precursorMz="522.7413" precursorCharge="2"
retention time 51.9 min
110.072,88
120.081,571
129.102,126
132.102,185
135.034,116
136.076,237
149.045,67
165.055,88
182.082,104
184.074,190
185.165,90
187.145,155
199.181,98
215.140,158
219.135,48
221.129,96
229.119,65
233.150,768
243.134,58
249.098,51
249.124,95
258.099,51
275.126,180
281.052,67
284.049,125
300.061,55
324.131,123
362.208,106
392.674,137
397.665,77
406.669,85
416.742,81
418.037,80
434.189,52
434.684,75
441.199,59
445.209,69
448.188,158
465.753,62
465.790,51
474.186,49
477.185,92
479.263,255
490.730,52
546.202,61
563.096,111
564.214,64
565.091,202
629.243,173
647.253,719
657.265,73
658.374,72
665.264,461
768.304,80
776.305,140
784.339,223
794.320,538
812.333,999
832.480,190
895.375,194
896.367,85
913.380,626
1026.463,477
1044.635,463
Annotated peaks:
812.333	b7
233.150	y2
647.253	b6-H2O
913.380	b8
120.081	imm F
794.320	b7-H2O
665.264	b6
784.339	a7
895.375	b8-H2O
132.102	y1
275.126	b2
448.188	b8-H2O^2+
215.140	y2-H2O
324.131	b6-H2O^2+
362.208	y3-H2O
221.129	internal TF-CO
249.124	internal TF
477.185	b4
110.072	imm H
406.669	b7^2+
397.665	b7-H2O^2+
445.209	y8-H2O^2+
564.214	b5
546.202	b5-H2O
Rank 1: HHDSSTFTL (firm)
Modifications: none
Molecular formula: C45H65N13O16
Cleavages seen: 6 of 8
From protein: Multifunctional procollagen lysine hydroxylase and glycosyltransferase LH3 (PLOD3, O60568)
Protein positions: 667-675
Measured neutral mass: 1043.468 Da
Order taken from the database: D3-S4

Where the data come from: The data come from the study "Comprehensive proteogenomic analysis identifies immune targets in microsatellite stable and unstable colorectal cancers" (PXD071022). In terms of species, the sample is from Homo sapiens. The sample: material: primary tumor tissue (colon); clinical group: colorectal adenocarcinoma; extract: HLA class I peptides (W6/32 immunoprecipitation). Which protease was used? None; the peptides were measured undigested. The mass spectrometer used for acquisition was Orbitrap Ascend.